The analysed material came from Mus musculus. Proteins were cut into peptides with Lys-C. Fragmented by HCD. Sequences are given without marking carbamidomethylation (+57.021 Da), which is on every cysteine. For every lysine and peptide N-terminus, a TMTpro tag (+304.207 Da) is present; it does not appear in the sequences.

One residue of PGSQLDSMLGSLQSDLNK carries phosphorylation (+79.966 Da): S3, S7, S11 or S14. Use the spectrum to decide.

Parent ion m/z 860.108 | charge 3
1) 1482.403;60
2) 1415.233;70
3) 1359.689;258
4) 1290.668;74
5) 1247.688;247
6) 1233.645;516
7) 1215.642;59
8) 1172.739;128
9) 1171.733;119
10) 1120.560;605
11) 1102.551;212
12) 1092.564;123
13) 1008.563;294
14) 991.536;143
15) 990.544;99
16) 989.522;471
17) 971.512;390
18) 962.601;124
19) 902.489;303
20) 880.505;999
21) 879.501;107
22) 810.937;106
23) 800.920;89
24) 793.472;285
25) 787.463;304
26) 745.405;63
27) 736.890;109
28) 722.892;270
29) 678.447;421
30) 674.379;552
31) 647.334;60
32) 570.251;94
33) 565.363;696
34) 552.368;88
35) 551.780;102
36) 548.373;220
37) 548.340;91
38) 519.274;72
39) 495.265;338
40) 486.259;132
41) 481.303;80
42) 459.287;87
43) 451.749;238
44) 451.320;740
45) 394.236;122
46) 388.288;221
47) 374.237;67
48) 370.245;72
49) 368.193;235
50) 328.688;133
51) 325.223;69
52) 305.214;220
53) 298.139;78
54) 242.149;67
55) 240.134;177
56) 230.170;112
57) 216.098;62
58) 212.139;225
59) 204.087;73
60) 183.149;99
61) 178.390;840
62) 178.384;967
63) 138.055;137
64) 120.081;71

S11 bears the modification, and the peptide is PGSQLDSMLGS(+79.97)LQSDLNK. A modification at S11 accounts for y5 at 880.505 and y6 at 1008.563, whereas one at S14 does not. S11 fits b7 at 989.522, b8 at 1120.560 and b9 at 1233.645; the alternative, S7, fails to. b4 at 674.379, b8 at 1120.560 and b9 at 1233.645 will fit S11 but will not fit S3.

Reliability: very strong, 99%
Matched peaks:
y5	880.505
y1	451.320
y2	565.363
b8	1120.560
b4	674.379
b9	1233.645
b7	989.522
y3	678.447
b7-H2O	971.512
b5	787.463
b6	902.489
y6	1008.563
y4	793.472
b11-H3PO4	1359.689
y9-H3PO4	1247.688
tag ion	305.214
b8-H2O	1102.551
y6-NH3	991.536
a8	1092.564
y2-NH3	548.340
b2	459.287
b10	1290.668
int QL	242.149
int SQ	216.098
b9-H2O	1215.642